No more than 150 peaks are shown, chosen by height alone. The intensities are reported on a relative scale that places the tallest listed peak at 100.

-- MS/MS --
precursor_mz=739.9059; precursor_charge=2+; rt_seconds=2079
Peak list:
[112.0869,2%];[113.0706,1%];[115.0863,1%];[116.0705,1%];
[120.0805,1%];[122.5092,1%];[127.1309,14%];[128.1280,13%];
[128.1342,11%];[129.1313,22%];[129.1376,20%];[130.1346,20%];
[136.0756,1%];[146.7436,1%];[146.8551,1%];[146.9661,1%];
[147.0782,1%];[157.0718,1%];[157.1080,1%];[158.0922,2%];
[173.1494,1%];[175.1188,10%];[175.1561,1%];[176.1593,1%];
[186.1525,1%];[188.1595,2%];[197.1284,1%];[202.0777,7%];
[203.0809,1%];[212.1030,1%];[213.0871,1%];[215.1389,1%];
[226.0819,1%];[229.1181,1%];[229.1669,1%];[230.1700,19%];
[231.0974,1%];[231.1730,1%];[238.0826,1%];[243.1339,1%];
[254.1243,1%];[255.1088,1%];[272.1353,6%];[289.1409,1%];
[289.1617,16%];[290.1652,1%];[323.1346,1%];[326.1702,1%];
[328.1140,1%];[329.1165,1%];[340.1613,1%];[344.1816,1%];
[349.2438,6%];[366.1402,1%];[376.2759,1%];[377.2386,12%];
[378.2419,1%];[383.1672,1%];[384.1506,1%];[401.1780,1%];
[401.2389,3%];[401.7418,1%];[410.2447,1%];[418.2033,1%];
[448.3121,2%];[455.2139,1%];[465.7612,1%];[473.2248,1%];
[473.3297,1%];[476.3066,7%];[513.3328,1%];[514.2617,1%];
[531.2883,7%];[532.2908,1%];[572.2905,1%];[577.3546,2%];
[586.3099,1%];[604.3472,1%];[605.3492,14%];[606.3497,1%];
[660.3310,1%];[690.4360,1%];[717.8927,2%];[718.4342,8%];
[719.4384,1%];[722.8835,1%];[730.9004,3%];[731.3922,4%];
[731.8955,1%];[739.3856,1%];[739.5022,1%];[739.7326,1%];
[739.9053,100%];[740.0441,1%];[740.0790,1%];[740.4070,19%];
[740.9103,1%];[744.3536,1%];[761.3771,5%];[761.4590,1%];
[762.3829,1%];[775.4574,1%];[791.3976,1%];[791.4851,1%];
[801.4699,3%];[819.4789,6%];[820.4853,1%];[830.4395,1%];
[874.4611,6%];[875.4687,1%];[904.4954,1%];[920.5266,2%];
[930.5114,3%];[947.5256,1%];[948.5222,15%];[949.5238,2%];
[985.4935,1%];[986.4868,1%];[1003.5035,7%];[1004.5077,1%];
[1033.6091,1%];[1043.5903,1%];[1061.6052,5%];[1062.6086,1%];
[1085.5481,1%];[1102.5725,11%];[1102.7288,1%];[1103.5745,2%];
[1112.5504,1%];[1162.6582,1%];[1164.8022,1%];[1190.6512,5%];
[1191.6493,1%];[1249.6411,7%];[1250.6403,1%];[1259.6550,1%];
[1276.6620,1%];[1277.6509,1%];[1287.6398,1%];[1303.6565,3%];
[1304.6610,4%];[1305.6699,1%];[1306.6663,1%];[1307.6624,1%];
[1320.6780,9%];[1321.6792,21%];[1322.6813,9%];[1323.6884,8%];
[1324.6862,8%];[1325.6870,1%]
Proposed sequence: [TMT6plex]-FVEITEIENR
Probability correct: 99%
Runners-up: none
Mods: a TMT 6/10/11-plex tag on the N-terminus
Matched intensity: 78%
Bond coverage: 9 of 9
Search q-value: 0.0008
Measured neutral mass: 1477.797 Da
Order not fixed by the main ion series: none
Peak identities: imm. R-NH3 112.0869 | imm. F 120.0805 | reporter 127.1309 | reporter 128.1280 | reporter 128.1342 | reporter 129.1313 | reporter 129.1376 | reporter 130.1346 | y1-H2O 157.1080 | y1-NH3 158.0922 | y1 175.1188 | internal IT-H2O 197.1284 | internal TE-H2O 213.0871 | internal IT 215.1389 | internal VE 229.1181 | whole tag 230.1700 | internal TE 231.0974 | whole tag 13C 231.1730 | internal EI 243.1339 | y2-NH3 272.1353 | y2 289.1617 | y2 13C 290.1652 | internal EIT-H2O 326.1702 | internal EIT 344.1816 | a1 349.2438 | b1 377.2386 | b1 13C 378.2419 | y3-NH3 401.1780 | y3 418.2033 | a2 448.3121 | internal EITE 473.2248 | b2 476.3066 | y4-NH3 514.2617 | y4 531.2883 | y4 13C 532.2908 | a3 577.3546 | b3 605.3492 | b3 13C 606.3497 | y5 660.3310 | a4 690.4360 | b4 718.4342 | b4 13C 719.4384 | precursor-H2O++ 730.9004 | precursor-NH3++ 731.3922 | precursor-NH3++ 13C 731.8955 | precursor++ 739.9053 | precursor++ 13C 740.4070 | precursor++ 13C2 740.9103 | y6-NH3 744.3536 | y6 761.3771 | y6 13C 762.3829 | a5 791.4851 | b5-H2O 801.4699 | b5 819.4789 | b5 13C 820.4853 | y7 874.4611 | y7 13C 875.4687 | a6 920.5266 | b6-H2O 930.5114 | b6 948.5222 | b6 13C 949.5238 | y8-H2O 985.4935 | y8 1003.5035 | y8 13C 1004.5077 | a7 1033.6091 | b7-H2O 1043.5903 | b7 1061.6052 | b7 13C 1062.6086 | y9-NH3 1085.5481 | y9 1102.5725 | y9 13C 1103.5745 | a8 1162.6582 | b8 1190.6512 | b8 13C 1191.6493

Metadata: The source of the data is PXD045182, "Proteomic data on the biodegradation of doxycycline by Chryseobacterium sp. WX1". Source organism: Chryseobacterium sp. P567. Conditions of this sample: strain: WX1; material: cells; time: 24 h; medium: doxycycline degradation medium. The proteins had been digested by trypsin. The fragmentation method was HCD, and the measurements were made on Orbitrap Exploris 480.